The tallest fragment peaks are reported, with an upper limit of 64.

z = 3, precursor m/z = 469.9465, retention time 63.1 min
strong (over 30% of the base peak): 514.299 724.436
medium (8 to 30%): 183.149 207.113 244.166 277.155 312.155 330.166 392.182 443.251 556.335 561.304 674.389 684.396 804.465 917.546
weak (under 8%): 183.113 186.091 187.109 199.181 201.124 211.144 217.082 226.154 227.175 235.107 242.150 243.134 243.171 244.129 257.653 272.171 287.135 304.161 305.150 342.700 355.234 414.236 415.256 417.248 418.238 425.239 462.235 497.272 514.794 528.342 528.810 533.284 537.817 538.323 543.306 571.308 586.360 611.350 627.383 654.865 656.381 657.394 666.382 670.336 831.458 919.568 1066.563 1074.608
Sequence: LSELIQPLPLER, very strong
PTMs: none; Molecular formula: C64H110N16O19; Calculated mass: 1406.8133 Da; Precursor mass error: +3.1 ppm; Bond coverage: 9 of 11; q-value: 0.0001; Observed mass: 1406.818 Da
Labelled peaks: 304.161 y2 | 417.248 y3 | 514.299 y4 | 257.653 y4²⁺ | 627.383 y5 | 724.436 y6 | 201.124 b2 | 330.166 b3 | 443.251 b4 | 556.335 b5 | 684.396 b6 | 287.135 y2-NH3 | 497.272 y4-NH3 | 418.238 y7-NH3²⁺ | 183.113 b2-H2O | 312.155 b3-H2O | 425.239 b4-H2O | 538.323 b5-H2O | 666.382 b6-H2O | 415.256 a4 | 528.342 a5 | 183.149 internal PL-CO | 199.181 internal LI-CO | 211.144 internal PL | 217.082 internal SE | 227.175 internal LI | 242.150 internal IQ | 243.134 internal EL | 355.234 internal LIQ

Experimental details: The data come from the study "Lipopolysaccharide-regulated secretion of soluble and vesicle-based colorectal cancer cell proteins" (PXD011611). Sample from Homo sapiens. Six colorectal cancer cell lines were exposed to lipopolysaccharide or left untreated to mimic perioperative bacterial product exposure. Their secretomes were split into soluble and extracellular vesicle fractions and profiled by label-free proteomics. Sample conditions: health: colorectal cancer. Cleaved with trypsin. Instrument: Q Exactive (fragmentation by HCD).